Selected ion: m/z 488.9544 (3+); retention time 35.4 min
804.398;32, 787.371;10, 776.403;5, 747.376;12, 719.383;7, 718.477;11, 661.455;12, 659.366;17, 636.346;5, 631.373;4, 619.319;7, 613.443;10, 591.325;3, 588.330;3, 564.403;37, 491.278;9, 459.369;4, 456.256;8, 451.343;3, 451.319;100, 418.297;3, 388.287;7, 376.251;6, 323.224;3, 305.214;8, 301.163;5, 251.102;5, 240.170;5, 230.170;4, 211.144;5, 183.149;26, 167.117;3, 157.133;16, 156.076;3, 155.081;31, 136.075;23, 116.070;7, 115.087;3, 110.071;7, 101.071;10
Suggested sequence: AIRDYQGPLK(+304.21) 99%
Precursor mass error: -0.5 ppm
Matched intensity: 76%
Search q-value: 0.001
Source protein: ATP-citrate synthase (ACLY, P53396)
Protein positions: 360-369
Peak annotations:
804.398;32 (b7), 787.371;10 (b7-17), 776.403;5 (a7), 747.376;12 (b6), 719.383;7 (a6), 718.477;11 (y4), 661.455;12 (y3), 659.366;17 (unknown), 636.346;5 (unknown), 631.373;4 (unknown), 619.319;7 (b5), 613.443;10 (unknown), 591.325;3 (a5), 588.330;3 (unknown), 564.403;37 (y2), 491.278;9 (unknown), 459.369;4 (unknown), 456.256;8 (b4), 451.343;3 (unknown), 451.319;100 (y1), 418.297;3 (unknown), 388.287;7 (unknown), 376.251;6 (unknown), 323.224;3 (unknown), 305.214;8 (tag ion), 301.163;5 (unknown), 251.102;5 (unknown), 240.170;5 (unknown), 230.170;4 (unknown), 211.144;5 (int. PL), 183.149;26 (int. PL-28), 167.117;3 (b2-18), 157.133;16 (a2), 156.076;3 (unknown), 155.081;31 (int. GP), 136.075;23 (Imm-Y), 116.070;7 (unknown), 115.087;3 (unknown), 110.071;7 (unknown), 101.071;10 (Imm-Q)

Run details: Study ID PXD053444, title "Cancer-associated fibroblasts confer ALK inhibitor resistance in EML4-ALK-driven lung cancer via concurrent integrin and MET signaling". organism=Homo sapiens. Conditions of this sample: run type: fraction series; extract: whole proteome (no phospho-enrichment); tmt channels: vehicle (DMSO) or ALK inhibitor (AL1), monoculture or coculture with fibroblasts, 4 replicates each; fraction: 11. Digestion: trypsin. Recorded with HCD fragmentation (instrument: Q Exactive).